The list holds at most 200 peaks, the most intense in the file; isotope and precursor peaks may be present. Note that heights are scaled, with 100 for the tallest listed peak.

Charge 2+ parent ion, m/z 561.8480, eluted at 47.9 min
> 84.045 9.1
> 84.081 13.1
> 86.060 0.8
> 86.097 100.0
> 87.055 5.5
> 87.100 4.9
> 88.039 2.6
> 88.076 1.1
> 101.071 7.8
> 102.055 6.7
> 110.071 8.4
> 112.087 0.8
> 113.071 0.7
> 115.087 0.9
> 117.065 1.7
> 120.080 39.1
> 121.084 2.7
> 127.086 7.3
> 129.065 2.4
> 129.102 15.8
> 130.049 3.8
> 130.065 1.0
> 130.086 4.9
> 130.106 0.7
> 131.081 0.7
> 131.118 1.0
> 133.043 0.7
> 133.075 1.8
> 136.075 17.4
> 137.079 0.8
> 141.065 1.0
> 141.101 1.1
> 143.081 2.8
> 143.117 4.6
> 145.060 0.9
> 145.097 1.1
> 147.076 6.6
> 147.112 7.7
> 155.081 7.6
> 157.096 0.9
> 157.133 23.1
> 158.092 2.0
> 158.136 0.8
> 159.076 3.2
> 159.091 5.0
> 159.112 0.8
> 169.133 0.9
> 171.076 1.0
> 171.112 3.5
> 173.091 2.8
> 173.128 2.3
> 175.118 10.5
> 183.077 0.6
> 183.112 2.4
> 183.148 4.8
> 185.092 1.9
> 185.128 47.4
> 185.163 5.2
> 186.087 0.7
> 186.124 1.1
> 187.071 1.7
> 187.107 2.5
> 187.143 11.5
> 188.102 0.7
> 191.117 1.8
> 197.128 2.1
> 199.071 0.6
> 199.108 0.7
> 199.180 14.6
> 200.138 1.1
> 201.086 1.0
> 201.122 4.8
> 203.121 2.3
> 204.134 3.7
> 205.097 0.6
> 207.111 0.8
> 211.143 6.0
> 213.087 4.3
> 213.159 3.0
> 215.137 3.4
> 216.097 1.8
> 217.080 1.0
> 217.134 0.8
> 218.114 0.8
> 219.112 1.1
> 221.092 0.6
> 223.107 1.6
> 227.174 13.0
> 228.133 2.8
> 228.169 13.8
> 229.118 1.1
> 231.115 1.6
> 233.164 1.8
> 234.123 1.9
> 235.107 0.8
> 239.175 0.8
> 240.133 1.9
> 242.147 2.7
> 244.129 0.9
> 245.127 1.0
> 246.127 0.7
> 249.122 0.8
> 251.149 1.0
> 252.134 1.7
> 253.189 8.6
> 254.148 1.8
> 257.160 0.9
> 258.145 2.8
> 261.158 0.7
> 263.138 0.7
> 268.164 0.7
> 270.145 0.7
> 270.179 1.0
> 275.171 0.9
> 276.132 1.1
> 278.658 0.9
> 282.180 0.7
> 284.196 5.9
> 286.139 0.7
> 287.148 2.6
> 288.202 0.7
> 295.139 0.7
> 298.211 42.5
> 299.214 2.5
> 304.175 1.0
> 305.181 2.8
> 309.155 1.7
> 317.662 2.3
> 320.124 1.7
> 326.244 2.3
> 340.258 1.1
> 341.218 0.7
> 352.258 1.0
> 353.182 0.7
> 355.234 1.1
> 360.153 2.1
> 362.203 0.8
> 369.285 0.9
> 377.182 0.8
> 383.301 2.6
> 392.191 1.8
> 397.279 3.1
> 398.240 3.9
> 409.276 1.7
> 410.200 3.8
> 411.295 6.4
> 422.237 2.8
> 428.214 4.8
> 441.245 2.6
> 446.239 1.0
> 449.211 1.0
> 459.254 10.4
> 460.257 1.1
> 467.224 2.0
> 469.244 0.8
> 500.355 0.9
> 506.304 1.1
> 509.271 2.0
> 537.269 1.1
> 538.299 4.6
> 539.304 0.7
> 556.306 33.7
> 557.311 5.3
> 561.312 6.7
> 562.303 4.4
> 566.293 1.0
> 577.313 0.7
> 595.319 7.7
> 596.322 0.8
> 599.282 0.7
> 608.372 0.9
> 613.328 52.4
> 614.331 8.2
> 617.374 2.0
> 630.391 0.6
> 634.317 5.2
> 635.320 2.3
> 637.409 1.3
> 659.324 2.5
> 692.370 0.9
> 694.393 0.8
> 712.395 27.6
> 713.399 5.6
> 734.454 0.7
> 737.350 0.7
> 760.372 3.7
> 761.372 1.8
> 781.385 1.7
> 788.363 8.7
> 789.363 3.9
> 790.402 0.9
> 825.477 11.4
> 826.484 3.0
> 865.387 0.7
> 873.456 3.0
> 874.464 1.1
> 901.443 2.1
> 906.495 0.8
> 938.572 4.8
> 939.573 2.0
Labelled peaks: 147.112 (y1), 204.134 (y2), 305.181 (y3), 362.203 (y4), 459.254 (y5), 556.306 (y6), 278.658 (y6++), 613.328 (y7), 712.395 (y8), 825.477 (y9), 185.128 (b2), 298.211 (b3), 411.295 (b4), 129.102 (y1-H2O), 130.086 (y1-NH3), 186.124 (y2-H2O), 187.107 (y2-NH3), 441.245 (y5-H2O), 538.299 (y6-H2O), 270.145 (y6-NH3++), 595.319 (y7-H2O), 157.133 (a2), 383.301 (a4), 127.086 (int(GP-CO)), 131.081 (int(GT-CO)), 141.065 (int(GT-H2O)), 155.081 (int(GP)), 157.096 (int(VG)), 159.076 (int(GT)), 185.163 (int(LV-CO)), 199.180 (int(LL-CO)), 213.159 (int(LV)), 216.097 (int(GTG)), 227.174 (int(LL)), 252.134 (int(GPP)), 254.148 (int(VGP)), 270.179 (int(LVG)), 309.155 (int(GPPG)), 326.244 (int(LLV)), 340.258 (int(LLL)), 353.182 (int(PPGT)), 410.200 (int(PPGTG)), 84.081 (immonium K-NH3), 86.097 (immonium L/I), 87.100 (immonium L/I isotope), 158.136 (a2 isotope), 299.214 (b3 isotope), 460.257 (y5 isotope), 539.304 (y6-H2O isotope), 557.311 (y6 isotope), 596.322 (y7-H2O isotope), 614.331 (y7 isotope), 713.399 (y8 isotope), 826.484 (y9 isotope)
First choice: ALLLVGPPGTGK
Conf.: 99%
Monoisotopic mass: 1121.6808 Da; Error: +0.5 ppm; Intensity explained: 58%; Bonds covered: 10 of 11; Neutral mass: 1121.681 Da; Order taken from the database: A1-L2

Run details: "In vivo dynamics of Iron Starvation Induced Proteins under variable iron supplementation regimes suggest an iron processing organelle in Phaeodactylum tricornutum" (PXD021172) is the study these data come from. Sample source (organism): Phaeodactylum tricornutum. The sample: material: cells. Protease for the digest: trypsin. Note that the instrument was Q Exactive Plus.